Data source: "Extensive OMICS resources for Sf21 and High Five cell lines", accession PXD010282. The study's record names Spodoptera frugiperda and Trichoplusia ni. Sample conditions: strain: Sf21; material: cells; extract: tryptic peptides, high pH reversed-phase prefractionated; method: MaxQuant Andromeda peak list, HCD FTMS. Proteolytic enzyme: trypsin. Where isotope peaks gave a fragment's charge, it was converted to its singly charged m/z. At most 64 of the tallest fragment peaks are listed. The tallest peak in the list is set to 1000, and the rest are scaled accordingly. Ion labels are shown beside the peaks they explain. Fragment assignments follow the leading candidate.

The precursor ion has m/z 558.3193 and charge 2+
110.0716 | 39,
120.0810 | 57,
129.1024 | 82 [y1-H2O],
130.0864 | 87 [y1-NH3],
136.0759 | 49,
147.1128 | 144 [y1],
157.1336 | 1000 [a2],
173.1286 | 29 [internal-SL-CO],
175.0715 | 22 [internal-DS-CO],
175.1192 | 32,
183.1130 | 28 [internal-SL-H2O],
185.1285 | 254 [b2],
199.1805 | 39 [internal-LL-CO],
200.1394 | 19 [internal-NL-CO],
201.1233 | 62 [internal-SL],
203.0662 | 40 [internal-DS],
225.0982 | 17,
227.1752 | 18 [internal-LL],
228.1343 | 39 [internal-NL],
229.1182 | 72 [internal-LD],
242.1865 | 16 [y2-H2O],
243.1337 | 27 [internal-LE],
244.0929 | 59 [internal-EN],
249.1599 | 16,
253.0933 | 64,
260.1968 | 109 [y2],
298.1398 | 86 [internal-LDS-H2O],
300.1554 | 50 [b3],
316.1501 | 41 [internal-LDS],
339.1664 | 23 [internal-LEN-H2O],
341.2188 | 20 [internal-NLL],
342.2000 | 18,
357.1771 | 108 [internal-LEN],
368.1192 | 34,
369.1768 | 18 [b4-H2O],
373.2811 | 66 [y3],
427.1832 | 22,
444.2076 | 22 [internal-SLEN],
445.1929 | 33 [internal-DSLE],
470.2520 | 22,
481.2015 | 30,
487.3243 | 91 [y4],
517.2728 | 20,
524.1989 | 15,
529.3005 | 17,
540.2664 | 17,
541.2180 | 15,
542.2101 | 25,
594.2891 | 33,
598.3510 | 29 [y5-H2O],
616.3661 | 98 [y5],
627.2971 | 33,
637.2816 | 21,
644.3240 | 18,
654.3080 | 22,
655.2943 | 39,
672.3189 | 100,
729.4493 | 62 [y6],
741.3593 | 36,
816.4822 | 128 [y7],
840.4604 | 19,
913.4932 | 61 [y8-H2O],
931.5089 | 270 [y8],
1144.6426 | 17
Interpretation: ALDSLENLLK [almost certain, 99%]
PTMs: none; Chemical formula: C49H86N12O17; Calculated monoisotopic mass: 1114.6234 Da; Error: +0.6 ppm; Intensity explained: 80%; Cleavages seen: 8 of 9; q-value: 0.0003; Observed mass: 1114.624 Da